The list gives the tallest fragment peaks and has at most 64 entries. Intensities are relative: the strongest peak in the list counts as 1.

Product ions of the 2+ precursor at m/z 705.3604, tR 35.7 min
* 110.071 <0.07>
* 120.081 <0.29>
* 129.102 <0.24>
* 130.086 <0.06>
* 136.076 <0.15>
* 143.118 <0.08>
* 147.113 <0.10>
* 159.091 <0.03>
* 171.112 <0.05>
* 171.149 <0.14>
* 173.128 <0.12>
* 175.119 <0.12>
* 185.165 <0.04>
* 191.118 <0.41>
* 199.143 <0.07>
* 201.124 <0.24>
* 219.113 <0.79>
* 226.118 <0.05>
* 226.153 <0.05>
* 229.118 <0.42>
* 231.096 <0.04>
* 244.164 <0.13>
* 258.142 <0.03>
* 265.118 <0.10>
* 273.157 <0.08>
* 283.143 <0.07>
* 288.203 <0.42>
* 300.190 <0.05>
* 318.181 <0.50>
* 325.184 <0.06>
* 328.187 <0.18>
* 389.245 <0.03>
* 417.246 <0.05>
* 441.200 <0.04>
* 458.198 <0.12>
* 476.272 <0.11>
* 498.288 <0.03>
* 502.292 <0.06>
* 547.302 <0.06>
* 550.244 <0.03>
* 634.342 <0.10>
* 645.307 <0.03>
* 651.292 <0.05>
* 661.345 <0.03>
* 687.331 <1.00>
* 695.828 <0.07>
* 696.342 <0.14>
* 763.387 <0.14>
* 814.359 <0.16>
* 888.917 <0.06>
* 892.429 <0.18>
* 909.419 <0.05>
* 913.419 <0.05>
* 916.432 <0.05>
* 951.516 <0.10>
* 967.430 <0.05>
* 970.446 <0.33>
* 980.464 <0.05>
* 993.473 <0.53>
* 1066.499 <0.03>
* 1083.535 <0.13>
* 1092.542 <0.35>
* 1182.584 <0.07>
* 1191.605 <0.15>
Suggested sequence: AFVVTEESASLEK
Reliability: 0.99
Mods: none | Monoisotopic mass: 1408.7086 Da | Precursor mass error: -1.7 ppm | Explained intensity: 50% | Backbone bonds with an ion: 10 of 12 | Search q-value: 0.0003 | Protein match: superoxide dismutase (PSYICH_LOCUS14458, A0A9P0GI50) | Position in protein: 179-191 | Species: Psylliodes chrysocephalus | Residues whose order the peaks leave open: A1-F2, L11-E12
Ions assigned: 147.113 is y1; 389.245 is y3; 476.272 is y4; 547.302 is y5; 634.342 is y6; 763.387 is y7; 892.429 is y8; 993.473 is y9; 1092.542 is y10; 1191.605 is y11; 219.113 is b2; 318.181 is b3; 417.246 is b4; 129.102 is y1-H2O; 130.086 is y1-NH3; 258.142 is y2-H2O; 916.432 is b9-H2O; 191.118 is a2; 171.149 is internal VV-CO; 173.128 is internal VT-CO; 199.143 is internal VV; 201.124 is internal VT; 231.096 is internal TE; 300.190 is internal VVT; 120.081 is immonium F

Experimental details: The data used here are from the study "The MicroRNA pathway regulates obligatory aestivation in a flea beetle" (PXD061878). Material from Psylliodes chrysocephalus was analysed. Digestion of the proteins employed trypsin. Instrument: Q Exactive (fragmentation by HCD).